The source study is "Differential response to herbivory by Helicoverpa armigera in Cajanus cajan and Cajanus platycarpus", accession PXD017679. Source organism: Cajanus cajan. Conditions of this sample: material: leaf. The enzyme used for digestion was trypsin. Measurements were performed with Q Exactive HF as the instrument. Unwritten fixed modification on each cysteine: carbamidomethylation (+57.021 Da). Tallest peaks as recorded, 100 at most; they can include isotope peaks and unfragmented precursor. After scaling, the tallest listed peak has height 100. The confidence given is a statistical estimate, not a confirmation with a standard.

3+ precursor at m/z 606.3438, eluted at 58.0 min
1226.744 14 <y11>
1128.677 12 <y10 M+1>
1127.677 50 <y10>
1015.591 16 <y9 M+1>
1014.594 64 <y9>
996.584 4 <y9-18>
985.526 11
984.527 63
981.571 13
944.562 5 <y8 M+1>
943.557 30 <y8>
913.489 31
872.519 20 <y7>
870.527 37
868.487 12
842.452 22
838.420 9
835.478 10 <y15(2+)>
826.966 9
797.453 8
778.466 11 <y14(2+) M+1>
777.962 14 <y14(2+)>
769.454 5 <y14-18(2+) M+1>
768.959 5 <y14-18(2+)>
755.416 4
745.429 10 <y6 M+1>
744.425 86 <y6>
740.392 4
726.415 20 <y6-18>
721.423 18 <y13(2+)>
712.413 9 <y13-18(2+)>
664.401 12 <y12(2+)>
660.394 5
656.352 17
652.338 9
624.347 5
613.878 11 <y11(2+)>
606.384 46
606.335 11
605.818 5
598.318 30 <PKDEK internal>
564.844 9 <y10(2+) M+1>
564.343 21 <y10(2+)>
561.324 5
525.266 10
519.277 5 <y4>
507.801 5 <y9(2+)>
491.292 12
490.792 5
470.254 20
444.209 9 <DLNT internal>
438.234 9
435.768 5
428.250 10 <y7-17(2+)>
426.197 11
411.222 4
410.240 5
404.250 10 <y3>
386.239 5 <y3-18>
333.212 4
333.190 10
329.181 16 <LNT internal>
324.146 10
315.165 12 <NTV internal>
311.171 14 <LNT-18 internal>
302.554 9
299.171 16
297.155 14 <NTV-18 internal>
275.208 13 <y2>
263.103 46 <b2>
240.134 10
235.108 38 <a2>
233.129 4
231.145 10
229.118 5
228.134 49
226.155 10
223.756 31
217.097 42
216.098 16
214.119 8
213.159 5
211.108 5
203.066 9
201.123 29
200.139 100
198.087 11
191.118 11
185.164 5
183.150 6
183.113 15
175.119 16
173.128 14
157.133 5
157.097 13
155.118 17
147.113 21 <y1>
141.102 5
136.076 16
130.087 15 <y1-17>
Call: FDLNTVIAAKPKDEKK - secure
Formula: C82H137N21O25
Calculated mass: 1816.0094 Da
Precursor error: +0.1 ppm
Matched intensity: 44%
Bonds covered: 14 of 15
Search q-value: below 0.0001
Organism: Cajanus cajan
Measured neutral mass: 1816.010 Da